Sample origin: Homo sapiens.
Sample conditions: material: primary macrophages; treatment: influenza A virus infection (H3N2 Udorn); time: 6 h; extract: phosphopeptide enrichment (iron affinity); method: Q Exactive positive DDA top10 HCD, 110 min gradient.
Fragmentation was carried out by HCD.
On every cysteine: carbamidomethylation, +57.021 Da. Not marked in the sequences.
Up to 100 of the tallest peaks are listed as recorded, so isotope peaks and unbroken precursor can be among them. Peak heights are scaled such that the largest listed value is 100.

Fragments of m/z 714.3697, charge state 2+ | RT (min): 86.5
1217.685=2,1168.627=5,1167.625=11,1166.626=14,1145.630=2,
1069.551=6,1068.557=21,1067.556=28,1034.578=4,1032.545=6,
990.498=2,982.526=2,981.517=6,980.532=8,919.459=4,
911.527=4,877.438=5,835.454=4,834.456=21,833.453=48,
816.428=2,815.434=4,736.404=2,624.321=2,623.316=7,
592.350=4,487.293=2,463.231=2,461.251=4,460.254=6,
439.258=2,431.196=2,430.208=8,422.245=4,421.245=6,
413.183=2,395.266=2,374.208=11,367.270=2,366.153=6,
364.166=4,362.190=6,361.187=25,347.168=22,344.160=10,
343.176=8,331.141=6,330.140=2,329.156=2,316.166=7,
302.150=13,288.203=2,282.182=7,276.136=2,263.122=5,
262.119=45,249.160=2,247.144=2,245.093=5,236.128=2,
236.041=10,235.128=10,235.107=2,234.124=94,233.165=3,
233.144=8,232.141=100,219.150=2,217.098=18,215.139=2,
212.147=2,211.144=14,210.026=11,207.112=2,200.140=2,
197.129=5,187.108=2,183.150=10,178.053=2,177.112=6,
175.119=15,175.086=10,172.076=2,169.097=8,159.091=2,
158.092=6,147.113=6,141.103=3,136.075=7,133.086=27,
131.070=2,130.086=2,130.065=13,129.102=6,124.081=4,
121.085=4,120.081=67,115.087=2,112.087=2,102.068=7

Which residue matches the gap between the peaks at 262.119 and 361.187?
The spacing of 99.068 matches valine (V), whose residue mass is 99.068.

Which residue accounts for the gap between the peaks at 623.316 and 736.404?
The match is leucine or isoleucine (L/I): gap 113.088, residue mass 113.084.

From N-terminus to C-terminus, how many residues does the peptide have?
12 amino acid residues.

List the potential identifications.
- NFVSFPLYLN(+0.98)GR | very high

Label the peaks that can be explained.
175.119 [y1+], 232.141 [y2+], 347.168 [y3+], 460.254 [y4+], 623.316 [y5+], 736.404 [y6+], 833.453 [y7+], 980.532 [y8+], 1067.556 [y9+], 1166.626 [y10+], 262.119 [b2+], 361.187 [b3+], 158.092 [y1-NH3+], 329.156 [y3-H2O+], 330.140 [y3-NH3+], 245.093 [b2-NH3+], 343.176 [b3-H2O+], 344.160 [b3-NH3+], 430.208 [b4-H2O+], 431.196 [b4-NH3+], 234.124 [a2+], 169.097 [int(VS-H2O)], 183.150 [int(PL-CO)], 187.108 [int(VS)], 207.112 [int(SF-CO)], 211.144 [int(PL)], 217.098 [int(SF-H2O)], 219.150 [int(FV-CO)], 235.107 [int(SF)], 247.144 [int(FV)], 374.208 [int(PLY)], 487.293 [int(PLYL)], 112.087 [Imm-R-NH3], 120.081 [Imm-F], 136.075 [Imm-Y], 121.085 [Imm-F 13C], 212.147 [int(PL) 13C], 233.144 [y2+ 13C], 235.128 [a2+ 13C], 263.122 [b2+ 13C], 362.190 [b3+ 13C], 624.321 [y5+ 13C], 834.456 [y7+ 13C], 835.454 [y7+ 13C2], 1068.557 [y9+ 13C], 1167.625 [y10+ 13C], 1168.627 [y10+ 13C2]

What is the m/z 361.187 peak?
The peak at m/z 361.187 is assigned to b3+, which represents the first 3 residues (NFV), charge 1+.

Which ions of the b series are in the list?
b2 and b3.

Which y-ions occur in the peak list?
y1, y2, y3, y4, y5, y6, y7, y8, y9 and y10.